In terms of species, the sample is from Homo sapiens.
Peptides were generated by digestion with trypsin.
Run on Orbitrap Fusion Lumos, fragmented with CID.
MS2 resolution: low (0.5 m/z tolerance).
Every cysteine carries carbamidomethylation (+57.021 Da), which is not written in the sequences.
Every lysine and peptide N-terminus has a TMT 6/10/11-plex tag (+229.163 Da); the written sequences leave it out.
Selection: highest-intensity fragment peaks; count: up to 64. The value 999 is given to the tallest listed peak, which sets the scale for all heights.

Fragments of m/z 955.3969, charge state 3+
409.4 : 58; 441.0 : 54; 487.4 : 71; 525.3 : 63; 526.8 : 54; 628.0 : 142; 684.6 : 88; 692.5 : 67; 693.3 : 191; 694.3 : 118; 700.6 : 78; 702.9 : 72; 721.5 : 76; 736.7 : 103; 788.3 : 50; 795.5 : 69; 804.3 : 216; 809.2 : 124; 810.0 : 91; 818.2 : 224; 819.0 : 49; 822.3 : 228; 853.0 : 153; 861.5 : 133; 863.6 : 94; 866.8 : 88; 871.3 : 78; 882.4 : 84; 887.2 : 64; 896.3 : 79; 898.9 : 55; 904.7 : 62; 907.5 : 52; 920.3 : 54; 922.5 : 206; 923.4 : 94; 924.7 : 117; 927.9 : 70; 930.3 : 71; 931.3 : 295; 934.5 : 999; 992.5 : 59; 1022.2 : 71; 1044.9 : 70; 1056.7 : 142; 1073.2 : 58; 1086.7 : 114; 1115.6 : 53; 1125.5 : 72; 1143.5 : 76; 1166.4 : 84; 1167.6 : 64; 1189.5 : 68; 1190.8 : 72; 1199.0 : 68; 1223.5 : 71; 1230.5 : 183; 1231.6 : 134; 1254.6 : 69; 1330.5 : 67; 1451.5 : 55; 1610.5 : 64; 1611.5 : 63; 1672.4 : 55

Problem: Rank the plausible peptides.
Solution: GLSPHCNGSDCGYSSSM[Oxidation]EGSETGSR
Conf.: confident, 99%

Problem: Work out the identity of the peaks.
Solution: 693.3 -> y7, 822.3 -> y8, 1056.7 -> y10, 1143.5 -> y11, 1230.5 -> y12, 1610.5 -> y15, 863.6 -> y16++, 992.5 -> y19++, 1189.5 -> y22++, 487.4 -> b3, 721.5 -> b5, 526.8 -> b8++, 1254.6 -> b10, 628.0 -> b10++, 736.7 -> b12++, 818.2 -> b13++, 861.5 -> b14++, 1022.2 -> b17++, 1086.7 -> b18++, 804.3 -> y8-H2O, 1125.5 -> y11-H2O, 1231.6 -> y12 iso1, 1611.5 -> y15 iso1

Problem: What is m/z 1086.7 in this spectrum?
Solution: The identity of the m/z 1086.7 peak is b18++: the first 18 residues (GLSPHCNGSDCGYSSSME), charge 2+.

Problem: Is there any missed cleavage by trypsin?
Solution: The peptide contains none.

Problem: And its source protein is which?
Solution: Gametogenetin-binding protein 2 (GGNBP2, Q9H3C7), residues 456 to 480.